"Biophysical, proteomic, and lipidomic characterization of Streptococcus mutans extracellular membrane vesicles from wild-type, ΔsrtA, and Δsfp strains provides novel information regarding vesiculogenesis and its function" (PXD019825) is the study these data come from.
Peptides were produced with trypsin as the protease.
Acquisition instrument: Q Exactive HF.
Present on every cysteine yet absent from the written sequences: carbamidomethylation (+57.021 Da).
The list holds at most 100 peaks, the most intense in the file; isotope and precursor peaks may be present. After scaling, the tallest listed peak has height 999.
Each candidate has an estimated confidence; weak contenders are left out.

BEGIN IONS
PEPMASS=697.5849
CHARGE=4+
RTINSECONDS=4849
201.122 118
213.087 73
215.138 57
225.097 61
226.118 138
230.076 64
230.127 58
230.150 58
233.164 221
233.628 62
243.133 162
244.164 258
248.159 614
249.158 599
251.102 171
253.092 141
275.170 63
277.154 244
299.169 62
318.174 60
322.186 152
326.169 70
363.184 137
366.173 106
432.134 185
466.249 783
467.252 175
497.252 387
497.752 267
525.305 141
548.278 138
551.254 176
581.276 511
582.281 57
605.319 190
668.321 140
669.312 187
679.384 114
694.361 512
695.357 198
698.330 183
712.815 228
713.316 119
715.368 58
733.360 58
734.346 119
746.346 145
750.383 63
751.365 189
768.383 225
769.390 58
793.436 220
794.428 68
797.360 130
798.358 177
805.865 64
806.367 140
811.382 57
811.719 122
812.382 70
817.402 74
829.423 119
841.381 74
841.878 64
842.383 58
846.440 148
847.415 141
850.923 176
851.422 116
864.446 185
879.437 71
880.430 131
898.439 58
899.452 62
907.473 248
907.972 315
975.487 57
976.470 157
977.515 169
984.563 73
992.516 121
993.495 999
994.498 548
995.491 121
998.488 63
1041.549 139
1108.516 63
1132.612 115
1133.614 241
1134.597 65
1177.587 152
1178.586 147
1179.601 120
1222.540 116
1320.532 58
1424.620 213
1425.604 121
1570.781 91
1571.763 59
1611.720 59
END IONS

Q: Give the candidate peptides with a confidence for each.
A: NAIDHLSILEAWSDNDPQYNKDTK, probability 99%

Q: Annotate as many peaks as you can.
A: 993.50 -> y8, 248.16 -> y2, 994.50 -> y8 isotope, 497.25 -> y8(2+), 497.75 -> y8(2+) isotope, 712.82 -> y12(2+), 768.38 -> y6, 1424.62 -> y12, 605.32 -> y5, 751.37 -> b7, 669.31 -> y11(2+), 864.45 -> b8, 432.13 -> internal SDND, 551.25 -> b5, 976.47 -> y8-NH3, 846.44 -> b8-H2O, 746.35 -> y19(3+), 847.42 -> b8-NH3, 363.18 -> y3, 734.35 -> b7-NH3, 713.32 -> y12(2+) isotope, 1222.54 -> y10, 366.17 -> internal IDH, 841.38 -> y14(2+), 841.88 -> y14(2+) isotope, 805.87 -> y13(2+), 1108.52 -> y9, 750.38 -> y6-H2O, 299.17 -> b3, 842.38 -> y14(2+) 2nd isotope, 769.39 -> y6 isotope, 733.36 -> b7-H2O, 230.15 -> y2-H2O, 975.49 -> y8-H2O
Probably mixed in: ALHDNFSIKEGLM(ox)TTIHAYTGDQMVLDGPHR (5+, m/z 697.54): 322.19 -> b3, 466.25 -> y4, 581.28 -> y5, 694.36 -> y6, 898.44 -> b8